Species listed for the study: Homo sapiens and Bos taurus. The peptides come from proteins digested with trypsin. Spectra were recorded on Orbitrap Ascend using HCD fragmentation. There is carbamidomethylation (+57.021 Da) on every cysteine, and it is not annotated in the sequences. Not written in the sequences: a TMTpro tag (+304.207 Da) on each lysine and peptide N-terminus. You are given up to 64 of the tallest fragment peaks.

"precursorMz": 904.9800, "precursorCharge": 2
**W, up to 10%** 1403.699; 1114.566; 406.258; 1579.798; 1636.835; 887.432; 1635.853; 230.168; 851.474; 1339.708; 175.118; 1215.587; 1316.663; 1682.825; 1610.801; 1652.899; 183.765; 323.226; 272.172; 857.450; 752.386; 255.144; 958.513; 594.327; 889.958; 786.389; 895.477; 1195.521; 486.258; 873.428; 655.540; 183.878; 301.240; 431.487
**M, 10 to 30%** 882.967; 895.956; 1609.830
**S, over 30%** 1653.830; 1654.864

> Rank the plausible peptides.
TSTTGVATTQSPTPR
Confidence: 0.99

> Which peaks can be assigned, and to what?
{"175.118": "y1", "255.144": "y2-17", "272.172": "y2", "406.258": "b1", "594.327": "b3", "851.474": "b6", "958.513": "y9", "1114.566": "y11", "1316.663": "y13", "1339.708": "b11", "1403.699": "y14"}

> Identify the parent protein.
LIM domain only protein 7 (LMO7, Q8WWI1, Homo sapiens), residues 1576 to 1590.

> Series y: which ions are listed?
y1, y2, y9, y11, y13 and y14.